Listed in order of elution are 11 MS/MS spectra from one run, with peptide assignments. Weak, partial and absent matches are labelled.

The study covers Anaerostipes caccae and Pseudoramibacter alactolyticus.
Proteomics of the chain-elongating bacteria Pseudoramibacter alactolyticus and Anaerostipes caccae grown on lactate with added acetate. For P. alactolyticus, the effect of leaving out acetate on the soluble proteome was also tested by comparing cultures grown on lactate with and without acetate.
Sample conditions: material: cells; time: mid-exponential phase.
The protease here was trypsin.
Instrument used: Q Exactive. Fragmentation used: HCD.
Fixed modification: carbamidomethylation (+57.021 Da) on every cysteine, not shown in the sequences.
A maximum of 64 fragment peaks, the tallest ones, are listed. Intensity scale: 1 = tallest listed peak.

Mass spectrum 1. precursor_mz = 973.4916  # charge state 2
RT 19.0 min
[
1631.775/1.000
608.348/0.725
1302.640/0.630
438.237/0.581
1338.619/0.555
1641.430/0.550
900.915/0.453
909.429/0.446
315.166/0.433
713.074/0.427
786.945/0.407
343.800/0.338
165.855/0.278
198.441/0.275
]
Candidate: KAN[Deamidated]ELSGQVSGEHGIGYAK - uncertain
Peak annotations: y4+ = 438.237, y6+ = 608.348, y13+ = 1302.640, y16+ = 1631.775, y18++ = 909.429, b3+ = 315.166, b13+ = 1338.619, y18-NH3++ = 900.915

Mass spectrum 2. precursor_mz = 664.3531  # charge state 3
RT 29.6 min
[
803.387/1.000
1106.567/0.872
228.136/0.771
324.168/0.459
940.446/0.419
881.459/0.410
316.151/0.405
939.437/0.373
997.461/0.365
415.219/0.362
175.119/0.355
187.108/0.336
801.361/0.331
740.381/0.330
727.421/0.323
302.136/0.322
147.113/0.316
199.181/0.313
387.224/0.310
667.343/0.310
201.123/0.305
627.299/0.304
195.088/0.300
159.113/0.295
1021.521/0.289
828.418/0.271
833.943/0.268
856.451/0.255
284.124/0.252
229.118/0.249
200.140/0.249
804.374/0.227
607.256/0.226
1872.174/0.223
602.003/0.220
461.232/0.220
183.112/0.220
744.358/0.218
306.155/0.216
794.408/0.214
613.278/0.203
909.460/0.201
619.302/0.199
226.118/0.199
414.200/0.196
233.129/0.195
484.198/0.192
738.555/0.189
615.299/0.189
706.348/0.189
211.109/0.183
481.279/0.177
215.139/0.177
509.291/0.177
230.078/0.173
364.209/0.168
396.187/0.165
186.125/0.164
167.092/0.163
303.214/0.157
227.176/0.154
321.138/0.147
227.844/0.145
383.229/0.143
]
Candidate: SVHHGYIGGLLEHSVSVAK via the M+1 peak - probable
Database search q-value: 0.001
Organism: Anaerostipes caccae
Peak annotations: y1+ = 147.113, y3++ = 159.113, y7+ = 727.421, y7++ = 364.209, y8+ = 856.451, y16++ = 833.943, b2+ = 187.108, b3+ = 324.168, b4+ = 461.232, b7+ = 794.408, b10+ = 1021.521, y2-H2O+ = 200.140, y2-NH3+ = 201.123, y4-NH3+ = 387.224, b3-H2O+ = 306.155, b16-H2O++ = 828.418, internal-IGG = 228.136

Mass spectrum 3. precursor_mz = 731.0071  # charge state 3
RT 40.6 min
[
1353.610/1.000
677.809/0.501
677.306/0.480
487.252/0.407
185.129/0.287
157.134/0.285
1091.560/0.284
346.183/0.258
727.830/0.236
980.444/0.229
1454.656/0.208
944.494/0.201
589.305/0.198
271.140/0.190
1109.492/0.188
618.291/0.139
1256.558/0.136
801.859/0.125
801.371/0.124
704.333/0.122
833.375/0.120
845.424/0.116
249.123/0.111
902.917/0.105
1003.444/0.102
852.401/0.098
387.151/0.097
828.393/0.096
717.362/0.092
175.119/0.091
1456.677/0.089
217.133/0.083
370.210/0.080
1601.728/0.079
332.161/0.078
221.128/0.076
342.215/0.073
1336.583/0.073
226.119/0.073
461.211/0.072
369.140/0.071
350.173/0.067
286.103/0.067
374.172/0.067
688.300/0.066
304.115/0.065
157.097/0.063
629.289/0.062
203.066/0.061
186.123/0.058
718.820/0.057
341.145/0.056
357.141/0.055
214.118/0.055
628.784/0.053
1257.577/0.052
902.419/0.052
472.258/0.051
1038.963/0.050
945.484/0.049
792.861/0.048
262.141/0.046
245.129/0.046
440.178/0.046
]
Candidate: IASDTTFTPFEFEDKDGNR via the M+1 peak - secure
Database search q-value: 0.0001
Organism: Anaerostipes caccae
Peak annotations: y1+ = 175.119, y3+ = 346.183, y4+ = 461.211, y5+ = 589.305, y6+ = 704.333, y7+ = 833.375, y8+ = 980.444, y9+ = 1109.492, y10+ = 1256.558, y10++ = 628.784, y11+ = 1353.610, y11++ = 677.306, y12+ = 1454.656, y12++ = 727.830, y13++ = 801.371, y15++ = 902.419, y17++ = 1003.444, y18++ = 1038.963, b2+ = 185.129, y11-NH3+ = 1336.583, y12-H2O++ = 718.820, y13-NH3++ = 792.861, a2+ = 157.134, internal-SD = 203.066, internal-PF-CO = 217.133, internal-TF-CO = 221.128, internal-PF = 245.129, internal-TF = 249.123, internal-SDT-H2O = 286.103, internal-SDT = 304.115, internal-TTF-H2O = 332.161, internal-TTF = 350.173, internal-PFE = 374.172, y10++ 13C = 629.289, y11++ 13C = 677.809, y15++ 13C = 902.917

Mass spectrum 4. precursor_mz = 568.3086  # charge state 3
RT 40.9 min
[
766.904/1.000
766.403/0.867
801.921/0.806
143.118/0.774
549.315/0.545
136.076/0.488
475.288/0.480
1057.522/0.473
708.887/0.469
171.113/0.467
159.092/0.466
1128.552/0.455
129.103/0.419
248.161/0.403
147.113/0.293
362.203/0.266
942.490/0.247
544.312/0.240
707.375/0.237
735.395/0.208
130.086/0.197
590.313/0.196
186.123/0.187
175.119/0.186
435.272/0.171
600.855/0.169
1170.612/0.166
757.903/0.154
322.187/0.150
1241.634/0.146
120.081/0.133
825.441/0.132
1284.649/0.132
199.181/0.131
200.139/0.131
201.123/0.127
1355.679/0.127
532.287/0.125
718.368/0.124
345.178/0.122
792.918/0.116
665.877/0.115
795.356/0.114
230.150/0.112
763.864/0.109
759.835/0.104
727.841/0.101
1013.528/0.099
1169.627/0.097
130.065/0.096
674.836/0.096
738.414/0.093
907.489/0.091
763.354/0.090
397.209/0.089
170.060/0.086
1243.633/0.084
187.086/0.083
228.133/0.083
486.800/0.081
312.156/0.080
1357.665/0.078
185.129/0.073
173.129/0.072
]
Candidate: VADSEIDRIIDINTK via the M+1 peak - secure
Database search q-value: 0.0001
Organism: Anaerostipes caccae
Peak annotations: y1+ = 147.113, y2+ = 248.161, y3+ = 362.203, y4+ = 475.288, y5+ = 590.313, y8++ = 486.800, y9++ = 544.312, y10++ = 600.855, y12++ = 708.887, y13++ = 766.403, y14++ = 801.921, b2+ = 171.113, y1-H2O+ = 129.103, y1-NH3+ = 130.086, y2-H2O+ = 230.150, y3-NH3+ = 345.178, y14-H2O++ = 792.918, a2+ = 143.118, internal-IN-CO = 200.139, internal-IN = 228.133, y13++ 13C = 766.904

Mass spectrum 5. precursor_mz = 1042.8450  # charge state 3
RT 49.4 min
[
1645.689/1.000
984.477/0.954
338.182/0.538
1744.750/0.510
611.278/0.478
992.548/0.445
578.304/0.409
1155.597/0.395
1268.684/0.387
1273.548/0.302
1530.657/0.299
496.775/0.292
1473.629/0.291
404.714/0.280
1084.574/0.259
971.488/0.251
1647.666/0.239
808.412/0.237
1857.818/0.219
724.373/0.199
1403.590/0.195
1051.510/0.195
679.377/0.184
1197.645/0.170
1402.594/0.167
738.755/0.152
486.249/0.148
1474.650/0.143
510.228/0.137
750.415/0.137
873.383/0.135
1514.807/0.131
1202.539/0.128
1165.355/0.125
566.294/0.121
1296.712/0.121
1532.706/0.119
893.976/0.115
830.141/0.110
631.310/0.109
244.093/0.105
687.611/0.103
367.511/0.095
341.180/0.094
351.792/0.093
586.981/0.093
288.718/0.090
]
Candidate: LAPKDPGAIEYIIVN[Deamidated]GAECEPYITGDYR via the M+1 peak - probable
Organism: Anaerostipes caccae
Peak annotations: y2+ = 338.182, y4+ = 510.228, y5+ = 611.278, y6+ = 724.373, y8+ = 984.477, y10+ = 1273.548, y11+ = 1402.594, y12+ = 1473.629, y13+ = 1530.657, y14+ = 1645.689, y15+ = 1744.750, y16+ = 1857.818, b7+ = 679.377, b8+ = 750.415, b10+ = 992.548, b10++ = 496.775, b11+ = 1155.597, b11++ = 578.304, b12+ = 1268.684, internal-N[Deamidated]GA = 244.093, internal-PKD = 341.180, internal-PKDPGA = 566.294, internal-PGAIEY = 631.310, y11+ 13C = 1403.590

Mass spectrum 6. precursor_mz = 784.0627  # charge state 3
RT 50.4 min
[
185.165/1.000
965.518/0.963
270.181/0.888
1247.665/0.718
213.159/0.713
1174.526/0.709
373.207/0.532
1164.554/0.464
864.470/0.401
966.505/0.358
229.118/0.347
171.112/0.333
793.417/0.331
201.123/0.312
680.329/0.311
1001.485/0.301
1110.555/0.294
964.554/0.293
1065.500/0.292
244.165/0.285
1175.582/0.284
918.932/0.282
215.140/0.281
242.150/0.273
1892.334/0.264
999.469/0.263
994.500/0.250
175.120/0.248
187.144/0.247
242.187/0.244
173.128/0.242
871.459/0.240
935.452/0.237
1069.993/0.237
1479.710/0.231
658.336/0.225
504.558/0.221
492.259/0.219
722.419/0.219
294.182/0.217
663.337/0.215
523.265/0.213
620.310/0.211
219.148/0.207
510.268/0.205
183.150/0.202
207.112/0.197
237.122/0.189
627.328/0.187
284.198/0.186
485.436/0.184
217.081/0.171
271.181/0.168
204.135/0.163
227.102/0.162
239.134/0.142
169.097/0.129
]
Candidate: KLTYMQFDM[Oxidation]PLTAIDDFRK via the M+1 peak - uncertain; KLTYM[Oxidation]QFDMPLTAIDDFRK via the M+1 peak - outside chance
The fragments leave the site open.
Peak annotations for the first candidate: y5+ = 680.329, y6+ = 793.417, y7+ = 864.470, y8+ = 965.518, b2+ = 242.187, b9+ = 1174.526, b5-NH3+ = 620.310

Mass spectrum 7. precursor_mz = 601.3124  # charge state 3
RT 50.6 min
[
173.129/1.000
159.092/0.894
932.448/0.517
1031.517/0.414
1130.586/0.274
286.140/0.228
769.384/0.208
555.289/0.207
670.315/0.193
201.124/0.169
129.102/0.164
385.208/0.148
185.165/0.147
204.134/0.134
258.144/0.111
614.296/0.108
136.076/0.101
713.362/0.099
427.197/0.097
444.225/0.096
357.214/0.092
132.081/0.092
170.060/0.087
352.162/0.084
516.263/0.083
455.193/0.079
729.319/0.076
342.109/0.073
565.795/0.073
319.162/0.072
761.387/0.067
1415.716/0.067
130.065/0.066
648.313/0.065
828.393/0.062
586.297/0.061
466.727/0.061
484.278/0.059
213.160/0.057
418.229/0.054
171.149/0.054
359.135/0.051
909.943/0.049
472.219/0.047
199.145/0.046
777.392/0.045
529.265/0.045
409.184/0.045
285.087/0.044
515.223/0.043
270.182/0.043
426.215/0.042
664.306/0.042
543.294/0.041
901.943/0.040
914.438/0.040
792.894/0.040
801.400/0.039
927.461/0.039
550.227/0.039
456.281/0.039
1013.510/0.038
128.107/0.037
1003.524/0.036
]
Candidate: SLWN[Deamidated]GIVVYVDHVDGK - probable
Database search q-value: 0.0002
Organism: Anaerostipes caccae
Peak annotations: y2+ = 204.134, y3+ = 319.162, y4+ = 418.229, y5+ = 555.289, y6+ = 670.315, y7+ = 769.384, y8+ = 932.448, y8++ = 466.727, y9+ = 1031.517, y9++ = 516.263, y10+ = 1130.586, y10++ = 565.795, y13+ = 1415.716, y14++ = 801.400, b2+ = 201.124, y1-H2O+ = 129.102, y8-H2O+ = 914.438, y9-H2O+ = 1013.510, y14-NH3++ = 792.894, a2+ = 173.129, internal-VV-CO = 171.149, internal-IV-CO = 185.165, internal-VV = 199.145, internal-IV = 213.160, internal-GIV = 270.182, internal-N[Deamidated]GI = 286.140, internal-VDH = 352.162, internal-WN[Deamidated]G = 359.135, internal-N[Deamidated]GIV = 385.208, internal-HVDG = 409.184, internal-LWN[Deamidated]G = 472.219, internal-YVDH = 515.223, imm(Y) = 136.076, imm(W) = 159.092

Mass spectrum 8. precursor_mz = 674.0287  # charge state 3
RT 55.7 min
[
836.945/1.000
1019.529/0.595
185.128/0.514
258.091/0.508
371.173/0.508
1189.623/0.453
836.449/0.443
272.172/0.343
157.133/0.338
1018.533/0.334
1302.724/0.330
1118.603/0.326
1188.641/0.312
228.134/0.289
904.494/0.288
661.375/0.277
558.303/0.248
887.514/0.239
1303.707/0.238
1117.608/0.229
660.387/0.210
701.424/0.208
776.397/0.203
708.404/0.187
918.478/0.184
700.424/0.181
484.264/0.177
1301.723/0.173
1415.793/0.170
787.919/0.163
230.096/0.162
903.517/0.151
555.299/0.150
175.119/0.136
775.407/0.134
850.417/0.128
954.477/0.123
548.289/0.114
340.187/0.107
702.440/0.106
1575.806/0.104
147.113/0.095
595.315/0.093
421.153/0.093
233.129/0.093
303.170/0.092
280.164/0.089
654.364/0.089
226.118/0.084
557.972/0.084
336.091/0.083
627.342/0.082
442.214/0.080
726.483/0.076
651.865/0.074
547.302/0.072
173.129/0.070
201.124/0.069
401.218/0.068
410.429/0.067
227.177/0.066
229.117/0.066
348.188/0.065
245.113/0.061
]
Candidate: IAYPCLLAVDKDIFQ[Deamidated]PR - secure
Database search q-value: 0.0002
Organism: Anaerostipes caccae
Peak annotations: y1+ = 175.119, y2+ = 272.172, y3+ = 401.218, y4+ = 548.289, y5+ = 661.375, y6+ = 776.397, y7+ = 904.494, y8+ = 1019.529, y9+ = 1118.603, y10+ = 1189.623, y10++ = 595.315, y11+ = 1302.724, y11++ = 651.865, y12+ = 1415.793, y12++ = 708.404, y13+ = 1575.806, y14++ = 836.945, y14+++ = 558.303, y15++ = 918.478, b2+ = 185.128, b3+ = 348.188, a2+ = 157.133, internal-LL = 227.177, internal-PC-CO = 230.096, internal-PC = 258.091, internal-YPC = 421.153, internal-PCLL = 484.264, internal-PCLLA = 555.299, internal-PCLLAV = 654.364

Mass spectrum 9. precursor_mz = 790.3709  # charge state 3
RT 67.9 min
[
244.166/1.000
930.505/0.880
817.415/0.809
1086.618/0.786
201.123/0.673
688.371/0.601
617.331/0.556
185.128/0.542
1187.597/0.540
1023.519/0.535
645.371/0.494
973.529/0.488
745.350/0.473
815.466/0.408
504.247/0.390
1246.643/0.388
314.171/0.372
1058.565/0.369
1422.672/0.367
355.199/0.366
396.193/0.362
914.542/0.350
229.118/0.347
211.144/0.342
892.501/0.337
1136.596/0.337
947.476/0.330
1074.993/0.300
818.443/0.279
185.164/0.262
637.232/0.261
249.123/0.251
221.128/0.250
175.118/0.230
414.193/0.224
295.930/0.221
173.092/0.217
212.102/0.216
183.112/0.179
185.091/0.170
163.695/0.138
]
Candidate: IANDPSFGMTM[Oxidation]EQLEAIMEPK via the M+1 peak - uncertain; IANDPSFGM[Oxidation]TMEQLEAIMEPK via the M+1 peak - uncertain
The fragments leave the site open.
Organism: Anaerostipes caccae
Peak annotations for the first candidate: y2+ = 244.166, y4+ = 504.247, y5+ = 617.331, y6+ = 688.371, y7+ = 817.415, y8+ = 930.505, y9+ = 1058.565, y10+ = 1187.597, b2+ = 185.128, b4+ = 414.193, b7+ = 745.350, y3-H2O+ = 355.199, b4-H2O+ = 396.193, internal-PS = 185.091, internal-LEA = 314.171

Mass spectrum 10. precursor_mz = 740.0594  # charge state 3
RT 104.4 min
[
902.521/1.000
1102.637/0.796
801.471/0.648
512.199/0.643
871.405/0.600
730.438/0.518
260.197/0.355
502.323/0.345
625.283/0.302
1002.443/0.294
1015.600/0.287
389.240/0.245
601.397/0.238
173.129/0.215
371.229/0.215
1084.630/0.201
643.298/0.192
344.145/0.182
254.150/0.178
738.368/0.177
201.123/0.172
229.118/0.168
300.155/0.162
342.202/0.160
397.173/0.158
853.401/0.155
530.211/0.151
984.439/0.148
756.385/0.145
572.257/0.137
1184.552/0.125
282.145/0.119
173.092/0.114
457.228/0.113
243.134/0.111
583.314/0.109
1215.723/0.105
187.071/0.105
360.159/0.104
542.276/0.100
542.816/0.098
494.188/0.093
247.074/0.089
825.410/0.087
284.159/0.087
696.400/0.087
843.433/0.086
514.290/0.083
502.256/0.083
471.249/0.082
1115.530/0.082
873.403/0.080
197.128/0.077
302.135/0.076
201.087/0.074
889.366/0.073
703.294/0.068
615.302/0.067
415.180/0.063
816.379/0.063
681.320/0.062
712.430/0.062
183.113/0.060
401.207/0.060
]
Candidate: EGIDDLLDMISLTAEVLELK via the M+1 peak - secure
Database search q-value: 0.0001
Organism: Anaerostipes caccae
Peak annotations: y2+ = 260.197, y3+ = 389.240, y4+ = 502.323, y5+ = 601.397, y6+ = 730.438, y7+ = 801.471, y8+ = 902.521, y9+ = 1015.600, y10+ = 1102.637, y11+ = 1215.723, b2+ = 187.071, b3+ = 300.155, b4+ = 415.180, b5+ = 530.211, b6+ = 643.298, b7+ = 756.385, b8+ = 871.405, b9+ = 1002.443, b10+ = 1115.530, y3-H2O+ = 371.229, y6-H2O+ = 712.430, y10-H2O+ = 1084.630, y10-H2O++ = 542.816, b3-H2O+ = 282.145, b4-H2O+ = 397.173, b5-H2O+ = 512.199, b6-H2O+ = 625.283, b7-H2O+ = 738.368, b8-H2O+ = 853.401, b9-H2O+ = 984.439, b11-H2O+ = 1184.552, a6+ = 615.302, internal-TA = 173.092, internal-IS-CO = 173.129, internal-IS-H2O = 183.113, internal-AE = 201.087, internal-IS = 201.123, internal-ID = 229.118, internal-LE = 243.134, internal-DM = 247.074, internal-TAE = 302.135, internal-DLL = 342.202, internal-IDD = 344.145, internal-LDM = 360.159, internal-TAEV = 401.207, internal-IDDL = 457.228, internal-EVLE = 471.249

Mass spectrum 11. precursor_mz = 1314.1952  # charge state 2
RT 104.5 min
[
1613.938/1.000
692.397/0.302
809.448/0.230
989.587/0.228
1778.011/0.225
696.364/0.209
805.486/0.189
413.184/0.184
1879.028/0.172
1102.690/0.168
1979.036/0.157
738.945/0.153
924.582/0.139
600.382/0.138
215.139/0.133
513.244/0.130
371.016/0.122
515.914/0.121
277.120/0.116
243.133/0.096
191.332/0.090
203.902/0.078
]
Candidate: ELFEETTYPWEVLALIGDFILK via the M+1 peak - probable
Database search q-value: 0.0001
Organism: Anaerostipes caccae
Peak annotations: y6+ = 692.397, y7+ = 805.486, y9+ = 989.587, y10+ = 1102.690, y14+ = 1613.938, b2+ = 243.133, a2+ = 215.139, internal-FE = 277.120, internal-PWE = 413.184